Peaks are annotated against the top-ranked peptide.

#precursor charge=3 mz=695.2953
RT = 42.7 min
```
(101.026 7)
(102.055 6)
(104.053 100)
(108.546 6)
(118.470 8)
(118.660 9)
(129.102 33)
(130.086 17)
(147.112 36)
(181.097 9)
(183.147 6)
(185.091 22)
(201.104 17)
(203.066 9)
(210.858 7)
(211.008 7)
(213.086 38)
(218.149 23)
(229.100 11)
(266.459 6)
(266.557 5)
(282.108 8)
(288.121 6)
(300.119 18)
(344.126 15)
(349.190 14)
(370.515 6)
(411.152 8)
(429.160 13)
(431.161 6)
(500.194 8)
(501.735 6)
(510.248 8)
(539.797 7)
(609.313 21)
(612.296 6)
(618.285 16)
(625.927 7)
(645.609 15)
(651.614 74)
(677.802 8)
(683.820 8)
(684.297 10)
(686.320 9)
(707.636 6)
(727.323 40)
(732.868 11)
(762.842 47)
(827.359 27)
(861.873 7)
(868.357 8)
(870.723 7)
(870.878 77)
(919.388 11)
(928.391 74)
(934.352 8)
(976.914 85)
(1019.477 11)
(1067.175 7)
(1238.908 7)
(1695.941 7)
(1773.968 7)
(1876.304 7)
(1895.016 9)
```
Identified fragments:
- 102.055: immonium E
- 104.053: immonium M
- 129.102: y1-H2O
- 130.086: y1-NH3
- 147.112: y1
- 185.091: PD-CO internal
- 201.104: a2
- 203.066: DS internal
- 213.086: PD internal
- 218.149: y2
- 229.100: b2
- 282.108: PDS-H2O internal
- 288.121: SEA internal
- 300.119: PDS internal
- 344.126: b3
- 349.190: y3
- 429.160: PDSE internal
- 431.161: b4
- 500.194: PDSEA internal
- 501.735: y8-NH3²⁺
- 510.248: y8²⁺
- 618.285: y10²⁺
- 651.614: y17³⁺
- 727.323: y12²⁺
- 762.842: y13²⁺
- 827.359: y14²⁺
- 861.873: y15-H2O²⁺
- 868.357: b15²⁺
- 870.878: y15²⁺
- 919.388: y16-H2O²⁺
- 928.391: y16²⁺
- 976.914: y17²⁺
- 1019.477: y8
Peptide call: MPDSEASMTDQQREEMAK - firm
Modifications: none
Formula: C81H134N24O34S3
Share of listed intensity explained: 78%
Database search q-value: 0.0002
Source protein: Uncharacterized protein (AXG93_673s1050, A0A176WI98)
Residues: 262-279
Species: Marchantia polymorpha
Residues the ladder does not order: S7-M8, T9-D10, Q11-E15

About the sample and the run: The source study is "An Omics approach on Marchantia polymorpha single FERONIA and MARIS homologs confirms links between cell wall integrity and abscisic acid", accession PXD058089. Source organism: Marchantia polymorpha. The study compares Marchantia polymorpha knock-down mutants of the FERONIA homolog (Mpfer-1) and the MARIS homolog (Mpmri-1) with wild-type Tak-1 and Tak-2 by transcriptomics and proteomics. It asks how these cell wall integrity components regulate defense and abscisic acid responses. The sample: run type: fraction series; material: thallus with rhizoids; pooled conditions: Tak-1, Tak-2, Mpfer-1, Mpmri-1; extract: strong cation exchange fractionation; fraction: SCX fraction 6. Proteins were digested with trypsin. Fragmentation was carried out by HCD, with Q Exactive Plus as the instrument.